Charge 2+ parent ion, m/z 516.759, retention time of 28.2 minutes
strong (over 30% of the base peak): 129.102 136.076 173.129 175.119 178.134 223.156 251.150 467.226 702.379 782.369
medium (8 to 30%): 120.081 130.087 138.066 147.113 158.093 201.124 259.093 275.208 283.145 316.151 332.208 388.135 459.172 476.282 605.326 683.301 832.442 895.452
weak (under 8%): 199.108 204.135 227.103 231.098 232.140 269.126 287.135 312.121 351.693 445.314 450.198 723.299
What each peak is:
- y1 +R, 175.119
- y3 +YE, 467.226
- y5 +TD, 683.301
- y6 +V, 782.369
- y7 +I, 895.452
- b2 +HI, 251.150
- y1-NH3, 158.093
- y2-NH3, 287.135
- y3-NH3, 450.198
- b3-H2O, 332.208
- a2, 223.156
- internal VT-CO, 173.129
- internal VT, 201.124
- internal VTD, 316.151
- immonium Y, 136.076
Likeliest peptide: HIVTDYER (prob. 99%)
Chemical formula: C45H69N13O15 | Monoisotopic mass: 1031.5036 Da | Bonds covered: 5 of 7 | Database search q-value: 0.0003 | Protein's organism: Treponema denticola

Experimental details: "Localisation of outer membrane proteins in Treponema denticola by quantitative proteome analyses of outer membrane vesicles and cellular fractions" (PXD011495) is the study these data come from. Sample: Treponema denticola ATCC 35405. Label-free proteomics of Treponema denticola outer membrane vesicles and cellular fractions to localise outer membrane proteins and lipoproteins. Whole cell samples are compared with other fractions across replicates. Conditions of this sample: strain: ATCC 35405. Protease for the digest: trypsin. Fragmentation: HCD; instrument: Q Exactive.